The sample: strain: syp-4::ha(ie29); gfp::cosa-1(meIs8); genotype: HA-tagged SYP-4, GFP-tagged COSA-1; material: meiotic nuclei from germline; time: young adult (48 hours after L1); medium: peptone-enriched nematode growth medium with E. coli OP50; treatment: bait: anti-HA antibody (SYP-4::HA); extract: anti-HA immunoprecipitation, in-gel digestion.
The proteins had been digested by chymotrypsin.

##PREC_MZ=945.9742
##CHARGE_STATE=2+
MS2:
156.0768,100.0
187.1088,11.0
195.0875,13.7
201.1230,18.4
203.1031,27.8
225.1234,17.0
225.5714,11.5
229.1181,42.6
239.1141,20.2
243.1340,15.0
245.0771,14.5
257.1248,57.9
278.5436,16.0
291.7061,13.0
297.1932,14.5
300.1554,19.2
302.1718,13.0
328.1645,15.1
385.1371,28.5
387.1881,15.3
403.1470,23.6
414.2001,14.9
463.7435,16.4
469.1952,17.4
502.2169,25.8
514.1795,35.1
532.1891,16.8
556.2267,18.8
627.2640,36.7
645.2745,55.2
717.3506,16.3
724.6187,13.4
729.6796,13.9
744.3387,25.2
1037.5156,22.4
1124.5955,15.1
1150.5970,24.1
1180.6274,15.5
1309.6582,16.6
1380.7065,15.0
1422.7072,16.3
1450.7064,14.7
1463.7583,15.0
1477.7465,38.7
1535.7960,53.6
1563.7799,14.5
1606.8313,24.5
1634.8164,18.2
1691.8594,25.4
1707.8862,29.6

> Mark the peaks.
156.08 -> y1 +H | 257.12 -> y2 +T | 328.16 -> y3 +A | 1309.66 -> y12 | 1380.71 -> y13 +A | 1477.75 -> y14 +P | 229.12 -> b2 +LD | 300.16 -> b3 +A | 414.20 -> b4 +N | 1450.71 -> b14 | 1563.78 -> b15 +I | 1634.82 -> b16 +A | 239.11 -> y2-18 | 717.35 -> b14-17^2 | 201.12 -> a2 | 1422.71 -> a14 | 1535.80 -> a15 | 1606.83 -> a16

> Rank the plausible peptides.
1) LDANPAGVERGQNQIATH, very high